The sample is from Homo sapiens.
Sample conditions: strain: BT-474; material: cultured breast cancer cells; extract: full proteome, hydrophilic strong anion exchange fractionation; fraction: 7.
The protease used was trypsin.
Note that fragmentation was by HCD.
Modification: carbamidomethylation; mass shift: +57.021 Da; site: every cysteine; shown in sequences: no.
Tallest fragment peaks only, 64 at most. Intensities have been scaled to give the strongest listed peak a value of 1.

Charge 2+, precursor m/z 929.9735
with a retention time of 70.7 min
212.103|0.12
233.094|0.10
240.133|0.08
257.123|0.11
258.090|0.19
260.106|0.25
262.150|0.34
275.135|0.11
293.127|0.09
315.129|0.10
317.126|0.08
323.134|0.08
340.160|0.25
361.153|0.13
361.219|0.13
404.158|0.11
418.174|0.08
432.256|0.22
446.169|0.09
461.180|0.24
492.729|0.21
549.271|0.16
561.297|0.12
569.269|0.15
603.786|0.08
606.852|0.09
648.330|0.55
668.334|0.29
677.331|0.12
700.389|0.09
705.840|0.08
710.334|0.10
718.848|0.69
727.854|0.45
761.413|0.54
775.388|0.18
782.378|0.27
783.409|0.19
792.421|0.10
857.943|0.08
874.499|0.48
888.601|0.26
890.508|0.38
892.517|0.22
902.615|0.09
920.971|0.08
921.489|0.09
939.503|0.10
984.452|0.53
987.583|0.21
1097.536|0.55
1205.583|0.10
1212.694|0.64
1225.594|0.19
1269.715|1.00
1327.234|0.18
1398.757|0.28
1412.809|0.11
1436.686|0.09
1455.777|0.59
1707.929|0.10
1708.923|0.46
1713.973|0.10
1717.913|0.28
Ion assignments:
* 262.150 = y2+
* 361.219 = y3+
* 432.256 = y4+
* 561.297 = y5+
* 648.330 = y6+
* 761.413 = y7+
* 874.499 = y8+
* 987.583 = y9+
* 1212.694 = y11+
* 606.852 = y11++
* 1269.715 = y12+
* 1398.757 = y13+
* 1455.777 = y14+
* 792.421 = y15++
* 857.943 = y16++
* 404.158 = b3+
* 461.180 = b4+
* 783.409 = y15-H2O++
* 258.090 = b2-H2O+
* 920.971 = p-H2O++
* 260.106 = internal MQ
* 315.129 = internal QGE
* 317.126 = internal MQG
* 446.169 = internal MQGE
Proposed peptide: [Carbamyl]-TMQGEGPQLLLSEAVSR (99%)
Modified residues: carbamylation on the N-terminus
Monoisotopic mass: 1857.9255 Da
Error: +3.8 ppm
Intensity explained: 46%
Bond coverage: 14 of 16
Protein: Large proline-rich protein BAG6 (BAG6, P46379)
Location: 1053-1069
Organism: Homo sapiens